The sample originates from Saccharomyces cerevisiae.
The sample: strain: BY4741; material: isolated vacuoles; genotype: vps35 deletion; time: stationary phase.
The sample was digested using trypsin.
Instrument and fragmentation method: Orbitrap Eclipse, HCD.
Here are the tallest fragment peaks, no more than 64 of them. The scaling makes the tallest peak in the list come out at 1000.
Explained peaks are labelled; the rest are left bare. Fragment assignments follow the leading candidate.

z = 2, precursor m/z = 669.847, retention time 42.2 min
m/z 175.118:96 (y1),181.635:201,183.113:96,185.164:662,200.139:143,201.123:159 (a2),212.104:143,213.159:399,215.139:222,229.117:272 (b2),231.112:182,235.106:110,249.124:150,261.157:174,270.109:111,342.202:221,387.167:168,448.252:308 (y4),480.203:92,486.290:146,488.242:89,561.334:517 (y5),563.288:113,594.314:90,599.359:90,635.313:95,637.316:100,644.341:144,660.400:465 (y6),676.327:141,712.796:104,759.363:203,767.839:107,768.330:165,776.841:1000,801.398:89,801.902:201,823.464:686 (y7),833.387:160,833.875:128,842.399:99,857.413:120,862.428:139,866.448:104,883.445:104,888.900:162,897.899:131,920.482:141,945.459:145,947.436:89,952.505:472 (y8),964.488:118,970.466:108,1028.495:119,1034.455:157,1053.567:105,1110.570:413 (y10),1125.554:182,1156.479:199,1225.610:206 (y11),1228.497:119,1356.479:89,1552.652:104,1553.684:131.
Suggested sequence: LDGTEYVLSSVR
Match confidence: 99%
Modifications: none | Elemental formula: C58H95N15O21 | Backbone bonds with an ion: 8 of 11 | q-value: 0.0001 | Protein: Mediator of RNA polymerase II transcription subunit 6 (MED6, P38782) | Residues: 110-121 | Organism: Saccharomyces cerevisiae | Observed mass: 1337.679 Da | Residues whose order the peaks leave open: G3-T4, S9-V11